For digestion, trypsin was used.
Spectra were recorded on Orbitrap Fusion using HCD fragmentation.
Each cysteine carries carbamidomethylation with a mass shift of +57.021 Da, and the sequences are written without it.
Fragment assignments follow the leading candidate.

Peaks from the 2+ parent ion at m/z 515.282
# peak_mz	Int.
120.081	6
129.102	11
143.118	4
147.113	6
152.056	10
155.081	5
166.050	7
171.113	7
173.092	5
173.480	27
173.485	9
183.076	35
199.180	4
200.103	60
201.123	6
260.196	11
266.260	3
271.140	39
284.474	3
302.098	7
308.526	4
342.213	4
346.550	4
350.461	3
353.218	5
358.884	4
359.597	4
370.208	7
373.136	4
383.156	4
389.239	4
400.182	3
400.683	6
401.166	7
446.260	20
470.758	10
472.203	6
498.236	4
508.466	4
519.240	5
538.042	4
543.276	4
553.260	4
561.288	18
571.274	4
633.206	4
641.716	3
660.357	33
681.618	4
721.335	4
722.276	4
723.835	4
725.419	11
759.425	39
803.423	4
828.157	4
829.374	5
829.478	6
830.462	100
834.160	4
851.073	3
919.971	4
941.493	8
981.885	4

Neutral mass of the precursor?
From (m/z − 1.00728) × 2 we get 1028.549 Da.

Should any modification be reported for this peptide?
Yes: deamidation on N6.

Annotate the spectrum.
- 129.10: y1-18
- 143.12: int. AV-28
- 147.11: y1
- 171.11: int. AV
- 183.08: b2-17
- 200.10: b2
- 260.20: y2
- 271.14: b3
- 302.10: int. N(deam)GE
- 342.21: a4
- 370.21: b4
- 389.24: y3
- 401.17: int. VN(deam)GE
- 446.26: y4
- 470.76: y9-18^2
- 543.28: y5-18
- 561.29: y5
- 660.36: y6
- 759.43: y7
- 830.46: y8
- 941.49: y9-17

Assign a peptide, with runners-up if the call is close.
AQAVVN(deam)GEIK, probability 0.99